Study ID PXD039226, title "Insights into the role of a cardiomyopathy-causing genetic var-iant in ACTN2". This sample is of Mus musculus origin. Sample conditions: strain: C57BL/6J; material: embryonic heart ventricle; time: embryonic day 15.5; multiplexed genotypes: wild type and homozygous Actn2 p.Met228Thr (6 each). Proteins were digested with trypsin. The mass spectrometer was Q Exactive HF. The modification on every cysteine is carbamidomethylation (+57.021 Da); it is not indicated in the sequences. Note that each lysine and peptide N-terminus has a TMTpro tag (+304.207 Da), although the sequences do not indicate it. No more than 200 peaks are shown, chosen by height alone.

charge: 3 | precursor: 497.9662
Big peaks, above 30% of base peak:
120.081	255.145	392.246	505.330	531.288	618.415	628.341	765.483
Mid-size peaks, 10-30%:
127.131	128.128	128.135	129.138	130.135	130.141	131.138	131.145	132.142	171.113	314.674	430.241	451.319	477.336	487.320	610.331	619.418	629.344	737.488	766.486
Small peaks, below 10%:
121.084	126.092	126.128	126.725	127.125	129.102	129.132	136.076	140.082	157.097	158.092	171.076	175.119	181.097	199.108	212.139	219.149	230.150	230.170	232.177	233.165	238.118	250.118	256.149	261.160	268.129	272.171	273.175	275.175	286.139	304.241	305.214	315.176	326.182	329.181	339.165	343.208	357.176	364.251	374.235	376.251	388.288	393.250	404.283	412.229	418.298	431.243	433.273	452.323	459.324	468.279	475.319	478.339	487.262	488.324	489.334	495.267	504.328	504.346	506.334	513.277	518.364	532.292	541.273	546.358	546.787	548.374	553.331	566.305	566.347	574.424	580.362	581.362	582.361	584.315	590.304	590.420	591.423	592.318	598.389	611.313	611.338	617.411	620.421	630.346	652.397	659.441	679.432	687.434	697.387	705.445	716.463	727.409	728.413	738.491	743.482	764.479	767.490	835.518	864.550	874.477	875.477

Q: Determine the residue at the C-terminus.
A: R (arginine).

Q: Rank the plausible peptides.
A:
1) SILFVPTSAPR (confidence 99%)

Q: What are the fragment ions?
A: Imm-F (120.081), Imm-F M+1 (121.084), reporter ion (126.128), reporter ion (127.125), reporter ion (127.131), reporter ion (128.128), reporter ion (128.135), reporter ion (129.132), reporter ion (129.138), reporter ion (130.135), reporter ion (130.141), reporter ion (131.138), reporter ion (131.145), reporter ion (132.142), y1-NH3 (158.092), int. PT-CO (171.113), y1 (175.119), int. PT-H2O (181.097), int. PT (199.108), int. LF-CO (233.165), y2-NH3 (255.145), y2-NH3 M+1 (256.149), int. LF (261.160), int. PTS-H2O (268.129), y2 (272.171), y2 M+1 (273.175), int. PTS (286.139), cleaved tag (305.214), y6++ (314.674), y6++ M+1 (315.176), y3-NH3 (326.182), y3 (343.208), int. PTSA (357.176), a1 (364.251), b1 (392.246), b1 M+1 (393.250), y4-H2O (412.229), y4 (430.241), y4 M+1 (431.243), a2 (477.336), a2 M+1 (478.339), b2-H2O (487.320), b2-H2O M+1 (488.324), b2 (505.330), b2 M+1 (506.334), y5-H2O (513.277), y5 (531.288), y5 M+1 (532.292), a3 (590.420), a3 M+1 (591.423), y6-H2O (610.331), y6-NH3 (611.313), y6-H2O M+1 (611.338), b3 (618.415), b3 M+1 (619.418), b3 M+2 (620.421), y6 (628.341), y6 M+1 (629.344), y6 M+2 (630.346), y7 (727.409), y7 M+1 (728.413), a4 (737.488), a4 M+1 (738.491), b4 (765.483), b4 M+1 (766.486), b4 M+2 (767.490), b5 (864.550), y8 (874.477), y8 M+1 (875.477)

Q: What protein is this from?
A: Endoplasmin (Hsp90b1, P08113), residues 385 to 395.

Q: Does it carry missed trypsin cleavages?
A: Missed cleavages: none.

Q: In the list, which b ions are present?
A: b1, b2, b3, b4 and b5.

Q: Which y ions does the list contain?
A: y1, y2, y3, y4, y5, y6, y7 and y8.